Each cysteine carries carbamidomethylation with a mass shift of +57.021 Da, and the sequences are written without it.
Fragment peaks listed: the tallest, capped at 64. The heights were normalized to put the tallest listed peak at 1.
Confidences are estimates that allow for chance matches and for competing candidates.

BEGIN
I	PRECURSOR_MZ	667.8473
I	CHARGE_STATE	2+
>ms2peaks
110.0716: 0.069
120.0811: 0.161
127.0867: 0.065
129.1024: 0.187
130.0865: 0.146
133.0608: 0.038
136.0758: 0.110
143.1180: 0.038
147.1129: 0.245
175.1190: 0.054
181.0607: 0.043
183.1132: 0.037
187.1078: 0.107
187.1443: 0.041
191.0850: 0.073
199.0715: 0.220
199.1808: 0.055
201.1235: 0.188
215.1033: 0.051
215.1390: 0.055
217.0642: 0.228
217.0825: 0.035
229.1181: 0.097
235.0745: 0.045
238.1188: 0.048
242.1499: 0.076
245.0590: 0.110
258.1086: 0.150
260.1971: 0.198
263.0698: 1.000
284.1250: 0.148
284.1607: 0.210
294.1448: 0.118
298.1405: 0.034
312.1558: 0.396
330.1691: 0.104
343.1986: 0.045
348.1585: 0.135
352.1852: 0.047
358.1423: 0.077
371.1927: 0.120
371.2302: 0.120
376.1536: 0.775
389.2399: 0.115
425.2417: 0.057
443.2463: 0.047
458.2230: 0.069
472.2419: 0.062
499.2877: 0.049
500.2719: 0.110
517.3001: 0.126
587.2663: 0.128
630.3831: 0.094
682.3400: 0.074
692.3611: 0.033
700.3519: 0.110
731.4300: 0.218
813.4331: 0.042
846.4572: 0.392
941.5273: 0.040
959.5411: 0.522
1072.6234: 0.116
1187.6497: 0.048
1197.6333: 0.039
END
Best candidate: M(+15.99)DILDTLQEIK
Posterior probability: 0.99
PTMs: oxidation on M1
Chemical formula: C57H99N13O21S
Intensity explained: 75%
Bond coverage: 10 of 10
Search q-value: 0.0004
Precursor neutral mass: 1333.680 Da
Residues whose order the peaks leave open: none
What each peak is:
129.1024	y1-H2O
130.0865	y1-NH3
147.1129	y1
187.1443	int TL-CO
199.0715	b2-CH4SO
201.1235	int DI-CO
215.1390	int TL
217.0825	int DT
229.1181	int DI
235.0745	a2
242.1499	int LQ
245.0590	b2-H2O
258.1086	int QE
260.1971	y2
263.0698	b2
312.1558	b3-CH4SO
330.1691	int LDT
343.1986	int TLQ
348.1585	a3
358.1423	b3-H2O
371.1927	int LQE
371.2302	y3-H2O
376.1536	b3
389.2399	y3
425.2417	b4-CH4SO
458.2230	int DTLQ
472.2419	int TLQE
499.2877	y4-H2O
500.2719	y4-NH3
517.3001	y4
630.3831	y5
731.4300	y6
846.4572	y7
941.5273	y8-H2O
959.5411	y8
1072.6234	y9
1187.6497	y10

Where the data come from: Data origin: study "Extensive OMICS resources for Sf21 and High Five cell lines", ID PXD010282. Species listed for the study: Spodoptera frugiperda and Trichoplusia ni. Sample conditions: strain: Sf21; material: cells; extract: tryptic peptides, high pH reversed-phase prefractionated; method: MaxQuant Andromeda peak list, HCD FTMS. Proteins were proteolysed with trypsin. Fragment m/z values are singly charged equivalents where a charge could be assigned, and as recorded otherwise.